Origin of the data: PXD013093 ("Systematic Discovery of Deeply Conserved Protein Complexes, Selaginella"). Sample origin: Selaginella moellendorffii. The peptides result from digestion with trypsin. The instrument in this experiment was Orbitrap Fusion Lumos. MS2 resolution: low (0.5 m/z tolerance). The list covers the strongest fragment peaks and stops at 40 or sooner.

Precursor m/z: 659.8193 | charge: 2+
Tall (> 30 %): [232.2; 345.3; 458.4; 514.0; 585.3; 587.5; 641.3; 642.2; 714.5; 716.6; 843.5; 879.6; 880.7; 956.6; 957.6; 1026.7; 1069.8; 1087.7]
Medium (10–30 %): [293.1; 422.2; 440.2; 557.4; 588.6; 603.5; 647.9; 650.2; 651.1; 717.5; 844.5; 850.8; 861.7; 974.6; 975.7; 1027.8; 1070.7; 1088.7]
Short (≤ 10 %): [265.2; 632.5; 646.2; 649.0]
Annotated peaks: y6 at 716.6, y7 at 879.6, y5 at 587.5, y8 at 1026.7, y3 at 345.3, y4 at 458.4, b8 at 1087.7, b6-18 at 843.5, y2 at 232.2, b4-18 at 585.3, y7 isotope at 880.7, y8^2 at 514.0, b3-18 at 422.2, y6 isotope at 717.5, precursor-18^2 at 651.1, y8 isotope at 1027.8, b2 at 293.1, b6-18 isotope at 844.5, b7 at 974.6, y5 isotope at 588.6, b4 at 603.5, y7-18 or b6 at 861.7, b8 isotope at 1088.7, b7 isotope at 975.7, a2 at 265.2
Possible sequences:
  EYFYEELLGR 0.99
Precursor error: -0.1 ppm | Backbone bonds with an ion: 7 of 9 | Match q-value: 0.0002 | Observed mass: 1317.624 Da | Residues whose order the peaks leave open: E1-Y2, G9-R10